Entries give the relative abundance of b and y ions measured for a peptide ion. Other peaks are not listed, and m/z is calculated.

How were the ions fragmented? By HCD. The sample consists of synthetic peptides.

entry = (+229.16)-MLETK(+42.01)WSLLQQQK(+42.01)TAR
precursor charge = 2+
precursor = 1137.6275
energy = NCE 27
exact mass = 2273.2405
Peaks
    175.12 = 0.63 [y1]
    246.16 = 0.26 [y2]
    347.20 = 0.33 [y3]
    361.21 = 0.89 [b1]
    474.29 = 0.71 [b2]
    517.31 = 0.28 [y4]
    603.34 = 0.97 [b3]
    645.37 = 0.21 [y5]
    704.39 = 0.54 [b4]
    773.43 = 0.48 [y6]
    874.49 = 1.00 [b5]
    901.48 = 0.62 [y7]
    1014.57 = 0.49 [y8]
    1060.57 = 0.54 [b6]
    1127.65 = 0.34 [y9]
    1147.60 = 0.21 [b7]
    1214.69 = 0.70 [y10]
    1260.69 = 0.19 [b8]
    1400.76 = 0.32 [y11]
    1671.92 = 0.18 [y13]
//

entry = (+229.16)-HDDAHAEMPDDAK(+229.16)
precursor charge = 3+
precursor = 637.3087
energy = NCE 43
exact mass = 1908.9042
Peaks
    299.15 = 0.13 [b3^2+]
    334.66 = 0.04 [b4^2+]
    367.23 = 0.08 [b1]
    376.28 = 0.23 [y1]
    387.71 = 0.06 [y5^2+]
    403.19 = 0.90 [b5^2+]
    438.71 = 0.33 [b6^2+]
    447.31 = 0.60 [y2]
    482.26 = 0.17 [b2]
    503.23 = 0.19 [b7^2+]
    562.34 = 0.30 [y3]
    597.28 = 1.00 [b3]
    668.32 = 1.00 [b4]
    677.37 = 0.20 [y4]
    774.42 = 0.44 [y5]
    805.38 = 0.08 [b5]
    876.42 = 0.04 [b6]
    905.46 = 0.06 [y6]
    1005.46 = 0.04 [b7]
    1034.50 = 0.03 [y7]
    1105.54 = 0.02 [y8]
//

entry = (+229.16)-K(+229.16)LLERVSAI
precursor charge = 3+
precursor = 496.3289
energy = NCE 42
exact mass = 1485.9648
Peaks
    132.10 = 0.48 [y1]
    203.14 = 0.24 [y2]
    294.22 = 0.38 [b1^2+]
    350.76 = 0.48 [b2^2+]
    407.30 = 0.95 [b3^2+]
    471.82 = 1.00 [b4^2+]
    545.34 = 0.29 [y5]
    549.87 = 0.10 [b5^2+]
    642.92 = 0.14 [b7^2+]
    674.38 = 0.26 [y6]
    787.47 = 0.36 [y7]
    900.55 = 0.33 [y8]
    942.64 = 0.05 [b4]
//

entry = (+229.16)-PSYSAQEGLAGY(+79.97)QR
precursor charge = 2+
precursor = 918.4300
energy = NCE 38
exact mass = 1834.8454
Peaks
    175.12 = 0.93 [y1]
    303.18 = 0.18 [y2]
    327.22 = 0.06 [b1]
    414.26 = 0.90 [b2]
    546.21 = 0.06 [y3]
    577.32 = 0.63 [b3]
    603.23 = 0.38 [y4]
    664.35 = 0.68 [b4]
    674.27 = 0.49 [y5]
    735.39 = 0.47 [b5]
    787.35 = 0.18 [y6]
    844.37 = 1.00 [y7]
    863.45 = 0.71 [b6]
    973.41 = 0.18 [y8]
    992.49 = 0.53 [b7]
    1049.51 = 0.67 [b8]
    1162.59 = 0.43 [b9]
    1172.51 = 0.24 [y10]
    1233.63 = 0.27 [b10]
    1259.54 = 0.30 [y11]
    1290.65 = 0.15 [b11]
    1422.60 = 0.18 [y12]
    1509.64 = 0.24 [y13]
    1533.68 = 0.04 [b12]
    1661.74 = 0.33 [b13]
//

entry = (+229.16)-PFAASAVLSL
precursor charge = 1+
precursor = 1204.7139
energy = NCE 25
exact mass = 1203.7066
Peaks
    474.29 = 0.10 [b2]
    545.33 = 0.21 [b3]
    616.37 = 0.24 [b4]
    703.40 = 0.21 [b5]
    774.43 = 0.38 [b6]
    873.50 = 1.00 [b7]
    986.59 = 0.75 [b8]
    1073.62 = 0.77 [b9]
//

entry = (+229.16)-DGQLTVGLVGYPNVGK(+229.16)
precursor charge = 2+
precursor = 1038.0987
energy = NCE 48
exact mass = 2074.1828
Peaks
    345.20 = 0.47 [b1]
    376.28 = 0.18 [y1]
    402.22 = 0.34 [b2]
    433.30 = 0.31 [y2]
    530.28 = 1.00 [b3]
    532.37 = 0.14 [y3]
    643.36 = 0.44 [b4]
    646.41 = 0.04 [y4]
    743.46 = 0.29 [y5]
    744.41 = 0.38 [b5]
    843.48 = 0.13 [b6]
    900.50 = 0.35 [b7]
    906.52 = 0.03 [y6]
    1013.58 = 0.13 [b8]
    1112.65 = 0.04 [b9]
//

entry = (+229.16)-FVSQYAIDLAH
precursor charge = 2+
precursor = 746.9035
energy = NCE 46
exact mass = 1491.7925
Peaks
    156.08 = 1.00 [y1]
    227.11 = 0.19 [y2]
    340.20 = 0.02 [y3]
    377.24 = 0.42 [b1]
    455.22 = 0.01 [y4]
    476.31 = 0.26 [b2]
    563.34 = 0.21 [b3]
    691.40 = 0.47 [b4]
    854.46 = 0.17 [b5]
    925.50 = 0.09 [b6]
    1038.58 = 0.01 [b7]
    1153.61 = 0.03 [b8]
//

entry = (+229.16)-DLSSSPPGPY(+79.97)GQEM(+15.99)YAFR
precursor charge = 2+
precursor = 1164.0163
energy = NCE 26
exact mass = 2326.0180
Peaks
    175.12 = 0.11 [y1]
    322.19 = 0.05 [y2]
    345.20 = 0.17 [b1]
    393.22 = 0.04 [y3]
    458.28 = 0.12 [b2]
    545.31 = 0.14 [b3]
    556.29 = 0.05 [y4]
    632.35 = 0.21 [b4]
    703.32 = 0.06 [y5]
    719.38 = 1.00 [b5]
    756.30 = 0.02 [y12^2+]
    804.83 = 0.09 [y13^2+]
    816.43 = 0.06 [b6]
    970.50 = 0.07 [b8]
    1017.45 = 0.03 [y8]
    1357.53 = 0.04 [y10]
    1414.55 = 0.17 [y11]
    1495.67 = 0.03 [b12]
    1608.66 = 0.19 [y13]
    1695.69 = 0.04 [y14]
//

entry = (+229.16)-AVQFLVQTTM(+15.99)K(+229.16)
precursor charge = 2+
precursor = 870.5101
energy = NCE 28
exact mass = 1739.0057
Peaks
    301.21 = 0.80 [b1]
    376.28 = 0.40 [y1]
    400.28 = 1.00 [b2]
    528.33 = 0.80 [b3]
    675.40 = 0.60 [b4]
    725.41 = 0.40 [y4]
    788.49 = 0.80 [b5]
    853.47 = 0.60 [y5]
    887.56 = 0.80 [b6]
    952.53 = 0.40 [y6]
    1015.61 = 0.40 [b7]
//